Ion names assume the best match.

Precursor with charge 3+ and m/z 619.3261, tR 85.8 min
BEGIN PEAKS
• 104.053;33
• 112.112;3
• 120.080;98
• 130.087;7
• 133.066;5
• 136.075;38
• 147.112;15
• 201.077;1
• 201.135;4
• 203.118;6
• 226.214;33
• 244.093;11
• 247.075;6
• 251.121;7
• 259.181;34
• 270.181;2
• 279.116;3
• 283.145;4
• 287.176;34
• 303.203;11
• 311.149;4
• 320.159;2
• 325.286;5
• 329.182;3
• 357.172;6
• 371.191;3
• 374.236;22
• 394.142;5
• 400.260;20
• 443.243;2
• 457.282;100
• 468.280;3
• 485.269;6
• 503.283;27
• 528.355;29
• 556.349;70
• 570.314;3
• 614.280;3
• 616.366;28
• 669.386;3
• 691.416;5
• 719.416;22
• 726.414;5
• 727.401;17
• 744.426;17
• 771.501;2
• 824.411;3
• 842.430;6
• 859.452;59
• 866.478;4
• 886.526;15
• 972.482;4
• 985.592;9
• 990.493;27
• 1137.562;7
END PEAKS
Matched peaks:
  147.112 y1
  303.203 y3
  374.236 y4
  503.283 y5
  616.366 y6
  744.426 y7
  859.452 y8
  990.493 y9
  1137.562 y10
  287.176 b2
  400.260 b3
  457.282 b4
  556.349 b5
  719.416 b6
  866.478 b7
  130.087 y1-NH3
  485.269 y5-H2O
  726.414 y7-H2O
  727.401 y7-NH3
  842.430 y8-NH3
  972.482 y9-H2O
  112.112 a1
  259.181 a2
  528.355 a5
  691.416 a6
  244.093 DQ internal
  247.075 MD internal
  251.121 FM-CO internal
  270.181 LGV internal
  279.116 FM internal
  320.159 GVY internal
  371.191 QIE internal
  394.142 FMD internal
  104.053 imm M
  120.080 imm F
  136.075 imm Y
Rank 1: (+26.02)-LFLGVYFMDQIEAGVK (fairly high, 90%)
Precursor error: -1.4 ppm
Intensity explained: 87%
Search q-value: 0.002
Measured neutral mass: 1854.956 Da
Residues whose order the peaks leave open: L1-F2, G14-V15

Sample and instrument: The digestion used trypsin.